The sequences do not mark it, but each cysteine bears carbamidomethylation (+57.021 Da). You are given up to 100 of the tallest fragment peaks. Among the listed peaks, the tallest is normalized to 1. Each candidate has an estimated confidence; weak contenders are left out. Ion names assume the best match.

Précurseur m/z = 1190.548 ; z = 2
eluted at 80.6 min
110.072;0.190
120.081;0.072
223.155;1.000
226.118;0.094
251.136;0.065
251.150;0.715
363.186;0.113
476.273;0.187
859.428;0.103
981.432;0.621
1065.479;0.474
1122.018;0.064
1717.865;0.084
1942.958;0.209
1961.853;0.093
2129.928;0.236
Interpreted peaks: Imm-H at 110.072, Imm-F at 120.081, a2 at 223.155, internal PQ at 226.118, b2 at 251.150, y3 at 363.186, y4 at 476.273, y16++ at 981.432, y18++ at 1065.479, y19++ at 1122.018, y16 at 1961.853, y18 at 2129.928
Peptide call: HIPAPQEESACQFFFDLSEK
Assignment confidence: high
Formula: C107H154N26O34S; Explained intensity: 89%; Protein: CWF19-like protein 1 (Cwf19l1, Q8CI33); Species: Mus musculus; Measured neutral mass: 2379.081 Da

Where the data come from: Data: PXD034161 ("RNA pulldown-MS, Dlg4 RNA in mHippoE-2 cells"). The sample analysed here came from Mus musculus. Sample details: strain: mHippoE-2; material: hippocampal cell line lysate; extract: RNA pulldown, streptavidin-agarose, biotin elution. Cleavage enzyme: trypsin. MS used: Q Exactive HF.